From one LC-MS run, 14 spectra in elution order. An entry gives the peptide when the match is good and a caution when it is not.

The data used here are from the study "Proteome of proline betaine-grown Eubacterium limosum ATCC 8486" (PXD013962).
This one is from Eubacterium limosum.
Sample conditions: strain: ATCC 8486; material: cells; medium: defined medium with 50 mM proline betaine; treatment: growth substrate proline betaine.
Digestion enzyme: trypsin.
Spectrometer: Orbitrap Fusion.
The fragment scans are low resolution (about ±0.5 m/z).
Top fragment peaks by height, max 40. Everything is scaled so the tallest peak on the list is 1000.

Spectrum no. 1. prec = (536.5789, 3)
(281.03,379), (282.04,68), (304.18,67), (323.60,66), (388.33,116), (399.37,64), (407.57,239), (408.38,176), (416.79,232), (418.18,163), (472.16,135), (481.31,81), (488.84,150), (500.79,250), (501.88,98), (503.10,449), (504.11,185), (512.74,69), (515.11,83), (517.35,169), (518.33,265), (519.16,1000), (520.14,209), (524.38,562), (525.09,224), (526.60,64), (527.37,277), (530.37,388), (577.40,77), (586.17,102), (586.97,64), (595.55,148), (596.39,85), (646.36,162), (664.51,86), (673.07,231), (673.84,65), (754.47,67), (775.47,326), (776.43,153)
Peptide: EDASTQTVEEVNER as its M+1 isotope [90%]
Formula: C63H103N19O30
Neutral mass: 1606.715 Da (M+1 peak)
Fragment annotation:
(281.03,379) [?], (282.04,68) [?], (304.18,67) [y2], (323.60,66) [y5++], (388.33,116) [y6++], (399.37,64) [?], (407.57,239) [?], (408.38,176) [?], (416.79,232) [b8++], (418.18,163) [y3], (472.16,135) [?], (481.31,81) [b9++], (488.84,150) [?], (500.79,250) [?], (501.88,98) [?], (503.10,449) [?], (504.11,185) [?], (512.74,69) [?], (515.11,83) [?], (517.35,169) [y4], (518.33,265) [?], (519.16,1000) [?], (520.14,209) [?], (524.38,562) [?], (525.09,224) [?], (526.60,64) [?], (527.37,277) [?], (530.37,388) [precursor-H2O+++], (577.40,77) [?], (586.17,102) [?], (586.97,64) [?], (595.55,148) [b11++], (596.39,85) [?], (646.36,162) [y5 or y11++], (664.51,86) [?], (673.07,231) [?], (673.84,65) [?], (754.47,67) [?], (775.47,326) [y6], (776.43,153) [y6 13C]

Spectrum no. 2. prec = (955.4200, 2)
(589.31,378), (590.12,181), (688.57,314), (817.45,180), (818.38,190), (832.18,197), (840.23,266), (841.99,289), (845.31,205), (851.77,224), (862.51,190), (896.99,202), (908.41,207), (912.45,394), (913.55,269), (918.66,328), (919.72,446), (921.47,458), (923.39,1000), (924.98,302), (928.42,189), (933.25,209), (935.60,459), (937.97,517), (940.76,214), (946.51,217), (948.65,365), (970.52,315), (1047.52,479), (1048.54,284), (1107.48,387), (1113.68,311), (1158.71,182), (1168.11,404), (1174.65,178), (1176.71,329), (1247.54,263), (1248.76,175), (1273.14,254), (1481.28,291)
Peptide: VMEESSAETEEVN(+0.98)AVER [95%]
Formula: C76H124N20O35S
Neutral mass: 1908.825 Da
Fragment annotation:
(589.31,378) [y5], (590.12,181) [y5 13C], (688.57,314) [y6], (817.45,180) [y7], (818.38,190) [?], (832.18,197) [?], (840.23,266) [?], (841.99,289) [?], (845.31,205) [b8-H2O], (851.77,224) [?], (862.51,190) [?], (896.99,202) [y16-H2O++], (908.41,207) [?], (912.45,394) [?], (913.55,269) [?], (918.66,328) [?], (919.72,446) [?], (921.47,458) [?], (923.39,1000) [?], (924.98,302) [?], (928.42,189) [y8-H2O], (933.25,209) [?], (935.60,459) [?], (937.97,517) [?], (940.76,214) [?], (946.51,217) [?], (948.65,365) [?], (970.52,315) [?], (1047.52,479) [y9], (1048.54,284) [y9 13C], (1107.48,387) [?], (1113.68,311) [?], (1158.71,182) [?], (1168.11,404) [?], (1174.65,178) [?], (1176.71,329) [y10], (1247.54,263) [y11], (1248.76,175) [?], (1273.14,254) [?], (1481.28,291) [?]

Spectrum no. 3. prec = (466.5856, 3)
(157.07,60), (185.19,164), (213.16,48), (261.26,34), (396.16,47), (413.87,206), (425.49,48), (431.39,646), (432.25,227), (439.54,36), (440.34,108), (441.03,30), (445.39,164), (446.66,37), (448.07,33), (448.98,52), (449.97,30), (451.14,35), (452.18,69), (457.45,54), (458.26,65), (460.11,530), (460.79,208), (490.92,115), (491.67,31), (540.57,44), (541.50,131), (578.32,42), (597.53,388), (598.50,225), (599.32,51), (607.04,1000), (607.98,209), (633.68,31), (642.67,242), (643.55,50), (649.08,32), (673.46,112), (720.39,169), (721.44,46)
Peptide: LAMTPHPAIFGNK as its M+1 isotope [99%]
Formula: C64H101N17O16S
Neutral mass: 1396.735 Da (M+1 peak)
Fragment annotation:
(157.07,60) [a2], (185.19,164) [b2], (213.16,48) [?], (261.26,34) [y2], (396.16,47) [?], (413.87,206) [?], (425.49,48) [?], (431.39,646) [?], (432.25,227) [?], (439.54,36) [?], (440.34,108) [?], (441.03,30) [?], (445.39,164) [?], (446.66,37) [?], (448.07,33) [?], (448.98,52) [?], (449.97,30) [?], (451.14,35) [?], (452.18,69) [?], (457.45,54) [?], (458.26,65) [?], (460.11,530) [precursor-H2O+++], (460.79,208) [?], (490.92,115) [y9++], (491.67,31) [?], (540.57,44) [b10++], (541.50,131) [y10++], (578.32,42) [y5], (597.53,388) [?], (598.50,225) [?], (599.32,51) [?], (607.04,1000) [y11++], (607.98,209) [?], (633.68,31) [?], (642.67,242) [y12++], (643.55,50) [?], (649.08,32) [?], (673.46,112) [?], (720.39,169) [?], (721.44,46) [?]

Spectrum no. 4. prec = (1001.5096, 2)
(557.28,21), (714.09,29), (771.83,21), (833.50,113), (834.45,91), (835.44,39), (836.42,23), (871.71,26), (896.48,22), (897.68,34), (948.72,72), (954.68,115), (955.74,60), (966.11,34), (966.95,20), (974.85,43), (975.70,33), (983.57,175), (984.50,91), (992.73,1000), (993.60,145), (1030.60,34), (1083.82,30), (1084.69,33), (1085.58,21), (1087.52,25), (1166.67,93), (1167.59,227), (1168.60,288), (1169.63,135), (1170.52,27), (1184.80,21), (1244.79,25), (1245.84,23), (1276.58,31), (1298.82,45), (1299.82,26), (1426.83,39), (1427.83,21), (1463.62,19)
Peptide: QMAEDKNTEGPANLTLLR as its M+1 isotope [99%]
Formula: C83H141N25O30S
Neutral mass: 2001.005 Da (M+1 peak)
Fragment annotation:
(557.28,21) [b5-H2O], (714.09,29) [y13++], (771.83,21) [?], (833.50,113) [?], (834.45,91) [?], (835.44,39) [?], (836.42,23) [?], (871.71,26) [y16++], (896.48,22) [?], (897.68,34) [y8], (948.72,72) [?], (954.68,115) [y9], (955.74,60) [y9 13C], (966.11,34) [?], (966.95,20) [?], (974.85,43) [?], (975.70,33) [?], (983.57,175) [?], (984.50,91) [?], (992.73,1000) [?], (993.60,145) [?], (1030.60,34) [b9-NH3], (1083.82,30) [y10], (1084.69,33) [?], (1085.58,21) [?], (1087.52,25) [b10-NH3], (1166.67,93) [y11-H2O], (1167.59,227) [?], (1168.60,288) [?], (1169.63,135) [?], (1170.52,27) [?], (1184.80,21) [y11], (1244.79,25) [?], (1245.84,23) [?], (1276.58,31) [?], (1298.82,45) [y12], (1299.82,26) [y12 13C], (1426.83,39) [y13], (1427.83,21) [y13 13C], (1463.62,19) [?]

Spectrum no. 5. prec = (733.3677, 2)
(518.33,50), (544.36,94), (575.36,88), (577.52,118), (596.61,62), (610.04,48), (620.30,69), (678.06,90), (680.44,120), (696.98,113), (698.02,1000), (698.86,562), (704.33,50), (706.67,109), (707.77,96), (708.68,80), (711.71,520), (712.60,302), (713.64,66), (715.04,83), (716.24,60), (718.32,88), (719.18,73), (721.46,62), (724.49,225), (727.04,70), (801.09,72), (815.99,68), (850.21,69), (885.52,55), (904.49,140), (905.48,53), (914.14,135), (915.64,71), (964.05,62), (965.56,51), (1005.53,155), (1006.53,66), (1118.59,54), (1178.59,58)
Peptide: FSIITGNSAGN(+0.98)DIR [80%]; alternatively FSIITGN(+0.98)SAGNDIR [5%]; alternatively none of these [15%]
Positional isomers that this scan does not fully resolve.
Neutral mass: 1464.721 Da
Fragment annotation (best match):
(518.33,50) [y4], (544.36,94) [b5-H2O], (575.36,88) [y5], (577.52,118) [?], (596.61,62) [?], (610.04,48) [?], (620.30,69) [?], (678.06,90) [?], (680.44,120) [?], (696.98,113) [?], (698.02,1000) [?], (698.86,562) [?], (704.33,50) [?], (706.67,109) [?], (707.77,96) [?], (708.68,80) [?], (711.71,520) [?], (712.60,302) [?], (713.64,66) [?], (715.04,83) [?], (716.24,60) [?], (718.32,88) [?], (719.18,73) [?], (721.46,62) [?], (724.49,225) [precursor-H2O++], (727.04,70) [?], (801.09,72) [?], (815.99,68) [?], (850.21,69) [?], (885.52,55) [?], (904.49,140) [y9], (905.48,53) [y9 13C], (914.14,135) [?], (915.64,71) [?], (964.05,62) [?], (965.56,51) [?], (1005.53,155) [y10], (1006.53,66) [y10 13C], (1118.59,54) [y11], (1178.59,58) [b12]

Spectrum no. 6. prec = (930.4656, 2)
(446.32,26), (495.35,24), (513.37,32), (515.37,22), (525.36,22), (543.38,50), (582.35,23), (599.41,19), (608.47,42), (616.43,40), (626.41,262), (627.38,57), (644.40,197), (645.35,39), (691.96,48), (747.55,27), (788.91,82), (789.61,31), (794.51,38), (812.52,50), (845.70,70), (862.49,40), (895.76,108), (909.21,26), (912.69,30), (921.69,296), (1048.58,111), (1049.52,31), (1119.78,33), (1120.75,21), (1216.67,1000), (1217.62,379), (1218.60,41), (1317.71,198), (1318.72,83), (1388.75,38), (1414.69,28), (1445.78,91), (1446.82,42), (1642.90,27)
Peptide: GILMGATPAN(+0.98)ADAMVEVAK [95%]
Formula: C79H134N20O27S2
Neutral mass: 1858.917 Da
Fragment annotation:
(446.32,26) [y4], (495.35,24) [?], (513.37,32) [?], (515.37,22) [a6], (525.36,22) [b6-H2O], (543.38,50) [b6], (582.35,23) [?], (599.41,19) [?], (608.47,42) [?], (616.43,40) [a7], (626.41,262) [b7-H2O], (627.38,57) [?], (644.40,197) [b7], (645.35,39) [b7 13C], (691.96,48) [?], (747.55,27) [y7], (788.91,82) [y16++], (789.61,31) [?], (794.51,38) [b9-H2O], (812.52,50) [b9], (845.70,70) [y17++], (862.49,40) [y8], (895.76,108) [?], (909.21,26) [?], (912.69,30) [?], (921.69,296) [precursor-H2O++], (1048.58,111) [y10], (1049.52,31) [y10 13C], (1119.78,33) [?], (1120.75,21) [?], (1216.67,1000) [y12], (1217.62,379) [y12 13C], (1218.60,41) [?], (1317.71,198) [y13], (1318.72,83) [y13 13C], (1388.75,38) [y14], (1414.69,28) [b15], (1445.78,91) [y15], (1446.82,42) [y15 13C], (1642.90,27) [b17]

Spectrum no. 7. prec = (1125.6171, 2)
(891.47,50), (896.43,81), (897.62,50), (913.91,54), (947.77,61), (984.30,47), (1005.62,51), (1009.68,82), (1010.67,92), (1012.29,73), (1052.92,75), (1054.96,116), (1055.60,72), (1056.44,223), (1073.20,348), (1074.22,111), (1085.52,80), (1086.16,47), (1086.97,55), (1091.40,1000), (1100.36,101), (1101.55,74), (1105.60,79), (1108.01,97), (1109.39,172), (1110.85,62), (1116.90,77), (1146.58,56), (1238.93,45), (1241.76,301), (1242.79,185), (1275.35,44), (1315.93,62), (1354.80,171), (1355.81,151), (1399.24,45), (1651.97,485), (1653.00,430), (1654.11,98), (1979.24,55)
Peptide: GLWNKPTVLNN(+0.98)VETLANIPR [60%]; alternatively GLWNKPTVLN(+0.98)NVETLANIPR [10%]; alternatively none of these [30%]
Positional isomers that this scan does not fully resolve.
Neutral mass: 2249.220 Da
Fragment annotation (best match):
(891.47,50) [?], (896.43,81) [b8], (897.62,50) [b8 13C], (913.91,54) [?], (947.77,61) [y17++], (984.30,47) [?], (1005.62,51) [?], (1009.68,82) [b9], (1010.67,92) [?], (1012.29,73) [?], (1052.92,75) [?], (1054.96,116) [?], (1055.60,72) [?], (1056.44,223) [?], (1073.20,348) [?], (1074.22,111) [?], (1085.52,80) [?], (1086.16,47) [?], (1086.97,55) [?], (1091.40,1000) [?], (1100.36,101) [?], (1101.55,74) [?], (1105.60,79) [b10-H2O], (1108.01,97) [?], (1109.39,172) [?], (1110.85,62) [?], (1116.90,77) [precursor-H2O++], (1146.58,56) [?], (1238.93,45) [?], (1241.76,301) [y11], (1242.79,185) [y11 13C], (1275.35,44) [?], (1315.93,62) [?], (1354.80,171) [y12], (1355.81,151) [y12 13C], (1399.24,45) [?], (1651.97,485) [y15], (1653.00,430) [y15 13C], (1654.11,98) [?], (1979.24,55) [b18]

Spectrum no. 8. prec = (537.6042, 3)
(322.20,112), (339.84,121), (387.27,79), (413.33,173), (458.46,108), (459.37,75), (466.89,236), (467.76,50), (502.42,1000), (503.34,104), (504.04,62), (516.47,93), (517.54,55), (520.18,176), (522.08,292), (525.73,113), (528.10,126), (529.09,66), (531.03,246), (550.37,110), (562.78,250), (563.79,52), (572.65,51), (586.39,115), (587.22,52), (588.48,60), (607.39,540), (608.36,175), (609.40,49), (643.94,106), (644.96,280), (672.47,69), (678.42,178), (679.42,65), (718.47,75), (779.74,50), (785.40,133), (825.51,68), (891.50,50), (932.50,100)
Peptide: AGAGGSEAALFAGDLFR as its M+1 isotope [90%]
Formula: C71H108N20O23
Neutral mass: 1609.791 Da (M+1 peak)
Fragment annotation:
(322.20,112) [y2], (339.84,121) [y6++], (387.27,79) [?], (413.33,173) [y7++], (458.46,108) [?], (459.37,75) [?], (466.89,236) [b11++], (467.76,50) [?], (502.42,1000) [b12++], (503.34,104) [?], (504.04,62) [?], (516.47,93) [?], (517.54,55) [?], (520.18,176) [?], (522.08,292) [?], (525.73,113) [?], (528.10,126) [?], (529.09,66) [?], (531.03,246) [b13++], (550.37,110) [y4], (562.78,250) [?], (563.79,52) [?], (572.65,51) [?], (586.39,115) [?], (587.22,52) [?], (588.48,60) [b14++], (607.39,540) [y5], (608.36,175) [y5 13C], (609.40,49) [?], (643.94,106) [?], (644.96,280) [b15++], (672.47,69) [b9], (678.42,178) [y6], (679.42,65) [y6 13C], (718.47,75) [b16++], (779.74,50) [?], (785.40,133) [b10], (825.51,68) [y7], (891.50,50) [?], (932.50,100) [b11]

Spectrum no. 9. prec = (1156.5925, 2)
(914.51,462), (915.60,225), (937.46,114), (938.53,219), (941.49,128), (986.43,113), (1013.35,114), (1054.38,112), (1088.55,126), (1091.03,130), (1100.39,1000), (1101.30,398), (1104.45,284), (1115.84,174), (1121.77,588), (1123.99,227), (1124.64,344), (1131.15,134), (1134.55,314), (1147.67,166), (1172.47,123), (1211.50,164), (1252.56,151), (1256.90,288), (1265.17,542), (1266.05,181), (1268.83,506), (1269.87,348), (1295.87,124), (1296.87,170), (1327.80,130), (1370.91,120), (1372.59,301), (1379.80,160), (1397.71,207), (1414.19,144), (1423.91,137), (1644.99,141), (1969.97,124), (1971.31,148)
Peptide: M(+15.99)GHPLDFAVNISVPSDILVDR as its M+1 isotope [90%]
Formula: C102H163N27O32S
Neutral mass: 2311.170 Da (M+1 peak)
Fragment annotation:
(914.51,462) [y8], (915.60,225) [y8 13C], (937.46,114) [y17++], (938.53,219) [?], (941.49,128) [?], (986.43,113) [?], (1013.35,114) [y9], (1054.38,112) [y19++], (1088.55,126) [?], (1091.03,130) [?], (1100.39,1000) [y10], (1101.30,398) [y10 13C], (1104.45,284) [?], (1115.84,174) [?], (1121.77,588) [?], (1123.99,227) [?], (1124.64,344) [?], (1131.15,134) [?], (1134.55,314) [?], (1147.67,166) [?], (1172.47,123) [?], (1211.50,164) [b11], (1252.56,151) [?], (1256.90,288) [?], (1265.17,542) [?], (1266.05,181) [?], (1268.83,506) [?], (1269.87,348) [?], (1295.87,124) [?], (1296.87,170) [?], (1327.80,130) [y12], (1370.91,120) [?], (1372.59,301) [?], (1379.80,160) [?], (1397.71,207) [b13], (1414.19,144) [?], (1423.91,137) [?], (1644.99,141) [y15], (1969.97,124) [y18], (1971.31,148) [?]

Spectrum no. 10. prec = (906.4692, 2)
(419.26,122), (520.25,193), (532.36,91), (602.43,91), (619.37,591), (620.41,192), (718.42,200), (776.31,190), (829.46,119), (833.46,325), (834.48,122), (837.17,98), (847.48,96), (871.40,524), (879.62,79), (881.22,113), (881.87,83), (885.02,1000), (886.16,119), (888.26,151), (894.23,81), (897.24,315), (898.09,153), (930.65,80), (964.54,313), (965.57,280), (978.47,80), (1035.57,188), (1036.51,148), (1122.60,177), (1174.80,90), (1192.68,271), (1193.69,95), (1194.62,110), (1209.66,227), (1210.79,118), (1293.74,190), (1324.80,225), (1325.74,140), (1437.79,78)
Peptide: LFLLDSSAMDVSINSAK as its M+1 isotope [99%]
Formula: C79H131N19O27S
Neutral mass: 1810.924 Da (M+1 peak)
Fragment annotation:
(419.26,122) [y4], (520.25,193) [?], (532.36,91) [y5], (602.43,91) [b5], (619.37,591) [y6], (620.41,192) [y6 13C], (718.42,200) [y7], (776.31,190) [?], (829.46,119) [b8-H2O], (833.46,325) [y8], (834.48,122) [y8 13C], (837.17,98) [?], (847.48,96) [b8], (871.40,524) [?], (879.62,79) [?], (881.22,113) [?], (881.87,83) [?], (885.02,1000) [?], (886.16,119) [?], (888.26,151) [?], (894.23,81) [?], (897.24,315) [precursor-H2O++], (898.09,153) [?], (930.65,80) [?], (964.54,313) [y9], (965.57,280) [?], (978.47,80) [b9], (1035.57,188) [y10], (1036.51,148) [y10 13C], (1122.60,177) [y11], (1174.80,90) [?], (1192.68,271) [b11], (1193.69,95) [b11 13C], (1194.62,110) [?], (1209.66,227) [y12], (1210.79,118) [y12 13C], (1293.74,190) [?], (1324.80,225) [y13], (1325.74,140) [y13 13C], (1437.79,78) [y14]

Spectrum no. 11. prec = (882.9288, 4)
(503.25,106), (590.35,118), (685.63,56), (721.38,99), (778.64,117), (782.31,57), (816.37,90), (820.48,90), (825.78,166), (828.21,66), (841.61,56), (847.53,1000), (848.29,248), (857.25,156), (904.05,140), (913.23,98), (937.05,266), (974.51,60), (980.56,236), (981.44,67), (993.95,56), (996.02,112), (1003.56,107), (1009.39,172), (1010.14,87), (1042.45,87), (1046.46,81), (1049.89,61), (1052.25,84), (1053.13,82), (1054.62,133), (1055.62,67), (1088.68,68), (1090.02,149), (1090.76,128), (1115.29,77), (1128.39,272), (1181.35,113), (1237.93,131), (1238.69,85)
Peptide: TPN(+0.98)LC(+57.02)HLAPAGHTYVEDLNAAGGIYAVMSEINK as its M+1 isotope [65%]; alternatively TPNLC(+57.02)HLAPAGHTYVEDLN(+0.98)AAGGIYAVMSEINK as its M+1 isotope [20%]
Neutral mass: 3527.686 Da (M+1 peak)
Fragment annotation (best match):
(503.25,106) [y4 or b9++], (590.35,118) [y5], (685.63,56) [?], (721.38,99) [y6], (778.64,117) [?], (782.31,57) [?], (816.37,90) [?], (820.48,90) [y7], (825.78,166) [y16++ or b24+++], (828.21,66) [?], (841.61,56) [?], (847.53,1000) [?], (848.29,248) [?], (857.25,156) [?], (904.05,140) [?], (913.23,98) [?], (937.05,266) [?], (974.51,60) [?], (980.56,236) [?], (981.44,67) [?], (993.95,56) [?], (996.02,112) [b18++], (1003.56,107) [?], (1009.39,172) [b29+++], (1010.14,87) [?], (1042.45,87) [?], (1046.46,81) [?], (1049.89,61) [?], (1052.25,84) [?], (1053.13,82) [?], (1054.62,133) [y9], (1055.62,67) [y9 13C], (1088.68,68) [b20++], (1090.02,149) [b31+++], (1090.76,128) [?], (1115.29,77) [b21-H2O++], (1128.39,272) [?], (1181.35,113) [b23++], (1237.93,131) [b24++], (1238.69,85) [?]

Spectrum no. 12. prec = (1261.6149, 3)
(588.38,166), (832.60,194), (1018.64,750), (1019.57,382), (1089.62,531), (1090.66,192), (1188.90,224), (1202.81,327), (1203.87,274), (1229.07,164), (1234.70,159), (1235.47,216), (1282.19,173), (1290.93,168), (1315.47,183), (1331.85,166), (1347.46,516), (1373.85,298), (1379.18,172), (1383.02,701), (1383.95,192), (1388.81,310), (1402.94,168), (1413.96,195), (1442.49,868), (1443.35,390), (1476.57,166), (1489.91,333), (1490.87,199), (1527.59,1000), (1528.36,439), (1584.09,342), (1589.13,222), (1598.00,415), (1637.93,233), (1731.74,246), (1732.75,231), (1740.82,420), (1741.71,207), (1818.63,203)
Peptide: LTEGTNIGIGAQN(+0.98)MHYETSGAFTGEIAGEMLTAIGVK [55%]; alternatively LTEGTNIGIGAQ(+0.98)NMHYETSGAFTGEIAGEMLTAIGVK [15%]; alternatively LTEGTN(+0.98)IGIGAQNMHYETSGAFTGEIAGEMLTAIGVK [10%]; alternatively none of these [20%]
Positional isomers that this scan does not fully resolve.
Neutral mass: 3781.823 Da
Fragment annotation (best match):
(588.38,166) [y6 or a6], (832.60,194) [y8], (1018.64,750) [y10], (1019.57,382) [y10 13C], (1089.62,531) [y11], (1090.66,192) [y11 13C], (1188.90,224) [?], (1202.81,327) [y12], (1203.87,274) [y12 13C], (1229.07,164) [?], (1234.70,159) [?], (1235.47,216) [?], (1282.19,173) [b25-H2O++], (1290.93,168) [b25++], (1315.47,183) [?], (1331.85,166) [y13], (1347.46,516) [b26++], (1373.85,298) [?], (1379.18,172) [?], (1383.02,701) [b27++], (1383.95,192) [?], (1388.81,310) [y14], (1402.94,168) [b28-H2O++], (1413.96,195) [?], (1442.49,868) [y28++], (1443.35,390) [?], (1476.57,166) [b29++], (1489.91,333) [y15], (1490.87,199) [y15 13C], (1527.59,1000) [y30++], (1528.36,439) [?], (1584.09,342) [y31++], (1589.13,222) [?], (1598.00,415) [b31++], (1637.93,233) [?], (1731.74,246) [?], (1732.75,231) [?], (1740.82,420) [b34++], (1741.71,207) [?], (1818.63,203) [?]

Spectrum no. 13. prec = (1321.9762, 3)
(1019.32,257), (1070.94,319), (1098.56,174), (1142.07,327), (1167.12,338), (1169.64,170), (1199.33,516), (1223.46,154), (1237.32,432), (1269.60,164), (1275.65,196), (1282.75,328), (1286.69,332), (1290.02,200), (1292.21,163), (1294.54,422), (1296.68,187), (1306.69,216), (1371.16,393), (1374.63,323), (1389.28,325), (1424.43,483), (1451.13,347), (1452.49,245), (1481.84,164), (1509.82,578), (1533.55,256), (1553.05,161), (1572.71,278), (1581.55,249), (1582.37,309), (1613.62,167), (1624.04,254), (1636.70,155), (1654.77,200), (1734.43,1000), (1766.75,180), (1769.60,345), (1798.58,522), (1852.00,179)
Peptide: VGVIGAGTM(+15.99)GSGIAQVFASTDGYEVVLC(+57.02)DIKQ(+0.98)EFADGGK [45%]; alternatively VGVIGAGTM(+15.99)GSGIAQVFASTDGYEVVLC(+57.02)DIKQEFADGGK as its M+1 isotope [25%]; alternatively none of these [30%]
A deamidated peptide is hard to tell from a heavier isotope of the unmodified one.
Neutral mass: 3962.907 Da
Fragment annotation (best match):
(1019.32,257) [?], (1070.94,319) [?], (1098.56,174) [b13-H2O], (1142.07,327) [?], (1167.12,338) [?], (1169.64,170) [b14-H2O], (1199.33,516) [y35+++], (1223.46,154) [?], (1237.32,432) [y36+++], (1269.60,164) [?], (1275.65,196) [y23++], (1282.75,328) [?], (1286.69,332) [?], (1290.02,200) [?], (1292.21,163) [?], (1294.54,422) [?], (1296.68,187) [?], (1306.69,216) [?], (1371.16,393) [?], (1374.63,323) [?], (1389.28,325) [y25++], (1424.43,483) [y26++], (1451.13,347) [?], (1452.49,245) [?], (1481.84,164) [y13], (1509.82,578) [y28++], (1533.55,256) [?], (1553.05,161) [y29++], (1572.71,278) [y30-H2O++], (1581.55,249) [?], (1582.37,309) [?], (1613.62,167) [?], (1624.04,254) [?], (1636.70,155) [?], (1654.77,200) [?], (1734.43,1000) [y33++], (1766.75,180) [?], (1769.60,345) [y34++], (1798.58,522) [y35++], (1852.00,179) [?]

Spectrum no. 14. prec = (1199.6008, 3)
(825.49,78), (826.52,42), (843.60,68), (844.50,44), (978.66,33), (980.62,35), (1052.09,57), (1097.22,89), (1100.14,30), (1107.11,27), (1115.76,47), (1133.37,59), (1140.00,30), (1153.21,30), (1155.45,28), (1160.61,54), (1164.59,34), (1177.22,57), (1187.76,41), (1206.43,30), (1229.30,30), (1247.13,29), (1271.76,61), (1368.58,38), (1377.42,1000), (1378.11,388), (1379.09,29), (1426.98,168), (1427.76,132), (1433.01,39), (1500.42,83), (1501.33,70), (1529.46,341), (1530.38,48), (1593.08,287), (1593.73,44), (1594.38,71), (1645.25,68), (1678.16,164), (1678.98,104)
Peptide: IQGIGAGFVPDTLN(+0.98)TGVYDEIIKVDNEDAFATGR [35%]; alternatively IQGIGAGFVPDTLNTGVYDEIIKVDN(+0.98)EDAFATGR [30%]; alternatively IQGIGAGFVPDTLNTGVYDEIIKVDNEDAFATGR as its M+1 isotope [15%]; alternatively none of these [20%]
Neutral mass: 3595.781 Da
Fragment annotation (best match):
(825.49,78) [b9-H2O], (826.52,42) [?], (843.60,68) [b9], (844.50,44) [b9 13C], (978.66,33) [y17++], (980.62,35) [y9], (1052.09,57) [?], (1097.22,89) [?], (1100.14,30) [?], (1107.11,27) [y20++], (1115.76,47) [?], (1133.37,59) [?], (1140.00,30) [?], (1153.21,30) [?], (1155.45,28) [?], (1160.61,54) [?], (1164.59,34) [y21++], (1177.22,57) [?], (1187.76,41) [?], (1206.43,30) [?], (1229.30,30) [?], (1247.13,29) [?], (1271.76,61) [y23++], (1368.58,38) [?], (1377.42,1000) [y25++], (1378.11,388) [?], (1379.09,29) [?], (1426.98,168) [y26++], (1427.76,132) [?], (1433.01,39) [?], (1500.42,83) [y27++], (1501.33,70) [?], (1529.46,341) [y28++], (1530.38,48) [?], (1593.08,287) [y30++], (1593.73,44) [?], (1594.38,71) [?], (1645.25,68) [?], (1678.16,164) [y32++ or y15], (1678.98,104) [?]